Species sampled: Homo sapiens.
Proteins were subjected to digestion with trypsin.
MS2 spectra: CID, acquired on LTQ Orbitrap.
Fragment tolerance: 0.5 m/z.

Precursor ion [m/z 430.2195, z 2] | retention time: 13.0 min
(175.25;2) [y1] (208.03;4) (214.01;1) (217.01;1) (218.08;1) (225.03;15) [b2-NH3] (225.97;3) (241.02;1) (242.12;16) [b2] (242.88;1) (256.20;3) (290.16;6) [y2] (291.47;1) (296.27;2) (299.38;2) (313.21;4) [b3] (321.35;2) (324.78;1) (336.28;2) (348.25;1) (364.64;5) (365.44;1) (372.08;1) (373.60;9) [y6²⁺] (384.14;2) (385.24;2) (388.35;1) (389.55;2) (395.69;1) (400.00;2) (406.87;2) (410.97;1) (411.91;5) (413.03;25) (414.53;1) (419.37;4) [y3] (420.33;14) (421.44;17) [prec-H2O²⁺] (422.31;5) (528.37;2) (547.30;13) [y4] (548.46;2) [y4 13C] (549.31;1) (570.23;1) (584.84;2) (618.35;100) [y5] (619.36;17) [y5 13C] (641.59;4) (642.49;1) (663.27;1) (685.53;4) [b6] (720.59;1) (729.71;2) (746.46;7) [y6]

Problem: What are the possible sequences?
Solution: IQAQEDR (confident)

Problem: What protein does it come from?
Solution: Mitochondrial import inner membrane translocase subunit TIM16 (PAM16, Q9Y3D7), residues 111 to 117 (shared; other genes: 1).

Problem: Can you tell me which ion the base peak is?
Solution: m/z 618.35 = y5; the last 5 residues (AQEDR), charge 1+.

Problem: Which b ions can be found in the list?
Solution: b2, b3 and b6.

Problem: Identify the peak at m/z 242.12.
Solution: Assignment for m/z 242.12: b2, i.e. the first 2 residues (IQ), charge 1+.